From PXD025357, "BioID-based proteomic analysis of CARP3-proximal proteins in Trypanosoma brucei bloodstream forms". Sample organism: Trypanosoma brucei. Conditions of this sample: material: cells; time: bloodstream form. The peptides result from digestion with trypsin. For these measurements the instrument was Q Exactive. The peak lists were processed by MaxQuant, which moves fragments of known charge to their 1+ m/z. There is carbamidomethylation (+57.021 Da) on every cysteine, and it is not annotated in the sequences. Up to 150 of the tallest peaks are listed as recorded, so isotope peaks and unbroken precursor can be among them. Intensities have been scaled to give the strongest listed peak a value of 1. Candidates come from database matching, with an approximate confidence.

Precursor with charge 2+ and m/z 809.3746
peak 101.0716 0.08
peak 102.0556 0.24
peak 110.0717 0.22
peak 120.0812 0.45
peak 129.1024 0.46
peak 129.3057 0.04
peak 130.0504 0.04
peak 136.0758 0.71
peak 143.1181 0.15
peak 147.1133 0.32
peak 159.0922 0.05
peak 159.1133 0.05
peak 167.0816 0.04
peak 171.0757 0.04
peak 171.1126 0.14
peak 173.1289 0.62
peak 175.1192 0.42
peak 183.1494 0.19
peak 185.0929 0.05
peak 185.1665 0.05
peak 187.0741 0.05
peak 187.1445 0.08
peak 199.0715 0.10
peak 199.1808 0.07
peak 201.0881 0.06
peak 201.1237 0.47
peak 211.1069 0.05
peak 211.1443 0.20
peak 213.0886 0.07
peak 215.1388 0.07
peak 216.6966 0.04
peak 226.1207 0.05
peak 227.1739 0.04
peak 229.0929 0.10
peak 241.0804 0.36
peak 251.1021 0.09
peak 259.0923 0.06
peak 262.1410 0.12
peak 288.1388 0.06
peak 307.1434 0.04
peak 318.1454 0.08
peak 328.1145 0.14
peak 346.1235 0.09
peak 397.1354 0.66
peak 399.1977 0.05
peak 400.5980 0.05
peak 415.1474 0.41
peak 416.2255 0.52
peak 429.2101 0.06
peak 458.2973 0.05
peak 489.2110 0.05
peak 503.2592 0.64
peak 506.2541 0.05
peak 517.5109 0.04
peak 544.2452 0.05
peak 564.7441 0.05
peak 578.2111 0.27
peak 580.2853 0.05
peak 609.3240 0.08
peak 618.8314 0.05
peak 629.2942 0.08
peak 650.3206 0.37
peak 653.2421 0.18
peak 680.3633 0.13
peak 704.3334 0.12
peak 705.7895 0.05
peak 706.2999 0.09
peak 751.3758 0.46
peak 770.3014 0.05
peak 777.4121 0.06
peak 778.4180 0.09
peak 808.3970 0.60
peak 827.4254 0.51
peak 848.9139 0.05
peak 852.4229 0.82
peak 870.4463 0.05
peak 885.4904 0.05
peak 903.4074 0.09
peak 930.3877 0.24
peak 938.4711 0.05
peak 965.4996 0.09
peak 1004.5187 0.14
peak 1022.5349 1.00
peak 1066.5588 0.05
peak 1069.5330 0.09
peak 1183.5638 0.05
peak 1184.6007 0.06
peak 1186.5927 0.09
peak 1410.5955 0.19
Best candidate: (+42.01)-SESSYGLTTFSPSGR, firm
Mods: acetylation on the N-terminus; Precursor error: +1.7 ppm; Backbone bonds with an ion: 11 of 14; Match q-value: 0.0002; Source protein: Proteasome subunit alpha type-2 (Q9U793); Location: 2-16; Protein's organism: Trypanosoma brucei; Order not shown by the fragments: S4-Y5, P12-G14
What each peak is: 102.0556 = a1, 120.0812 = immonium F, 130.0504 = b1, 136.0758 = immonium Y, 143.1181 = internal-GL-CO, 167.0816 = internal-SP-H2O, 171.1126 = internal-GL, 175.1192 = y1, 185.0929 = internal-SP, 187.1445 = internal-LT-CO, 215.1388 = internal-LT, 241.0804 = b2-H2O, 251.1021 = internal-SY, 259.0923 = b2, 328.1145 = b3-H2O, 346.1235 = b3, 399.1977 = y4-NH3, 415.1474 = b4-H2O, 416.2255 = y4, 503.2592 = y5, 578.2111 = b5-H2O, 650.3206 = y6, 653.2421 = b6, 751.3758 = y7, 852.4229 = y8, 965.4996 = y9, 1004.5187 = y10-H2O, 1022.5349 = y10